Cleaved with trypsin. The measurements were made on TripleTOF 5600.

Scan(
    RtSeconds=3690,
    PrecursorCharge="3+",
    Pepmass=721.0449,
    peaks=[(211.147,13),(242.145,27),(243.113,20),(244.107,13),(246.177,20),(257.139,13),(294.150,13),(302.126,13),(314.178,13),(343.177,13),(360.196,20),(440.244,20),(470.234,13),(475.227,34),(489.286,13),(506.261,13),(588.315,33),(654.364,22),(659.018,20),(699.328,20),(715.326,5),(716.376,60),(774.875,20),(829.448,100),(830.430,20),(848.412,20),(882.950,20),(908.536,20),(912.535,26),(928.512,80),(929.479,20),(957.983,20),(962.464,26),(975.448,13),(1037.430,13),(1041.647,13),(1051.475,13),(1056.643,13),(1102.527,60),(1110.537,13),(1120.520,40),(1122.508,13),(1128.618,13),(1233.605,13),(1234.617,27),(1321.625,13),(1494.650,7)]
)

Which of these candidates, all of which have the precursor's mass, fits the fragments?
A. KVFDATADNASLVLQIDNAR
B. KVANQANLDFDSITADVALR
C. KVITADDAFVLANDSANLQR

Final answer: A, KVFDATADNASLVLQIDNAR.

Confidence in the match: 99%
Annotation:
mz,ion
360.20,y(3)+
475.23,y(4)+
588.32,y(5)+
716.38,y(6)+
829.45,y(7)+
928.51,y(8)+
1128.62,y(10)+
848.41,b(8)+
962.46,b(9)+
1120.52,b(11)+
1233.61,b(12)+
343.18,y(3)-NH3+
699.33,y(6)-NH3+
211.15,b(2)-NH3+
1102.53,b(11)-H2O+